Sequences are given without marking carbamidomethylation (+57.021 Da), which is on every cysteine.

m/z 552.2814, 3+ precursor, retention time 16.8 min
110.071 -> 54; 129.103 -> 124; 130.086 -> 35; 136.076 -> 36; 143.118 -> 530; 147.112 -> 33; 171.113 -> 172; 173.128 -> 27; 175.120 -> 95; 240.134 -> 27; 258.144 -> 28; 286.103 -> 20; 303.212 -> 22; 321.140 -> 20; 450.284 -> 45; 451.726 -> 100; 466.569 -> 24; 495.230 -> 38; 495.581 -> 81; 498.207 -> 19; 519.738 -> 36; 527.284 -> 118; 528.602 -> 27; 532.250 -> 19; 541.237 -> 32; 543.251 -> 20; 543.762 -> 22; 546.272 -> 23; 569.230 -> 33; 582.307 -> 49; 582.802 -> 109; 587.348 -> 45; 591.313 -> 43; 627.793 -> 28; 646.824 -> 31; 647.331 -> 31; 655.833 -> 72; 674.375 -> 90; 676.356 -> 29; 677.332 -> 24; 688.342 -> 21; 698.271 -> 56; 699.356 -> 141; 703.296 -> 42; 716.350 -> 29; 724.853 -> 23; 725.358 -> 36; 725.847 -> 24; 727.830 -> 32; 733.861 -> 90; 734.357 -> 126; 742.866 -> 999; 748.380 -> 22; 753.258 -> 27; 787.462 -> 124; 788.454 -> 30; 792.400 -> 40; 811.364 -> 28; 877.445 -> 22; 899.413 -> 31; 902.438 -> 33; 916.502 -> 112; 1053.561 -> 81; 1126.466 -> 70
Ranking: {"AVSSEQHELSHFKR": "99%"}
Mods: none
Calculated mass: 1653.8223 Da
Measured neutral mass: 1653.822 Da
Stretches of unproven order: none
Marked peaks:
110.071 -> 54 imm. H; 129.103 -> 124 none; 130.086 -> 35 none; 136.076 -> 36 none; 143.118 -> 530 a2+; 147.112 -> 33 none; 171.113 -> 172 b2+; 173.128 -> 27 none; 175.120 -> 95 y1+; 240.134 -> 27 b3-H2O+; 258.144 -> 28 b3+; 286.103 -> 20 none; 303.212 -> 22 y2+; 321.140 -> 20 none; 450.284 -> 45 y3+; 451.726 -> 100 none; 466.569 -> 24 y11+++; 495.230 -> 38 none; 495.581 -> 81 y12+++; 498.207 -> 19 none; 519.738 -> 36 none; 527.284 -> 118 y8++; 528.602 -> 27 y13+++; 532.250 -> 19 none; 541.237 -> 32 none; 543.251 -> 20 none; 543.762 -> 22 none; 546.272 -> 23 parent-H2O+++; 569.230 -> 33 none; 582.307 -> 49 y9-H2O++; 582.802 -> 109 y9-NH3++; 587.348 -> 45 y4+; 591.313 -> 43 y9++; 627.793 -> 28 none; 646.824 -> 31 y10-H2O++; 647.331 -> 31 y10-H2O++ isotope; 655.833 -> 72 y10++; 674.375 -> 90 y5+; 676.356 -> 29 none; 677.332 -> 24 none; 688.342 -> 21 none; 698.271 -> 56 none; 699.356 -> 141 y11++; 703.296 -> 42 none; 716.350 -> 29 none; 724.853 -> 23 none; 725.358 -> 36 none; 725.847 -> 24 none; 727.830 -> 32 none; 733.861 -> 90 y12-H2O++; 734.357 -> 126 y12-NH3++; 742.866 -> 999 y12++; 748.380 -> 22 none; 753.258 -> 27 none; 787.462 -> 124 y6+; 788.454 -> 30 none; 792.400 -> 40 y13++; 811.364 -> 28 none; 877.445 -> 22 none; 899.413 -> 31 none; 902.438 -> 33 none; 916.502 -> 112 y7+; 1053.561 -> 81 y8+; 1126.466 -> 70 none

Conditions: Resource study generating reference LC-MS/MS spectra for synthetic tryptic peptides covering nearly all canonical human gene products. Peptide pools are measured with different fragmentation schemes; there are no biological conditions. Experimental condition: run type: standard. Fragmentation used: HCD. The peptides are synthetic standards.